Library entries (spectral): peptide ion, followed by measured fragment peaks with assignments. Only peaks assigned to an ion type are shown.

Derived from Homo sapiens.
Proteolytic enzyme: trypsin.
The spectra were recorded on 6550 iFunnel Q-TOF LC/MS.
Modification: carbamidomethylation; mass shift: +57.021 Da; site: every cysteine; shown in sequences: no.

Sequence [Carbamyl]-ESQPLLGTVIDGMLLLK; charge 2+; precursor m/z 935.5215
173.054	493	b1
339.199	114	QPL internal
371.120	234	b3-NH3
388.142	207	b3
485.201	208	b4
486.361	298	y4
598.280	443	b5
711.369	999	b6
741.953	863	y14²⁺
750.371	189	b7-H2O
768.389	240	b7
796.970	117	y15-H2O²⁺
902.553	148	y8
926.517	369	prec-H2O²⁺
1102.646	207	y10
1141.671	143	y11-H2O
1159.671	779	y11
1272.755	347	y12
1482.905	666	y14
Est. probability: 0.90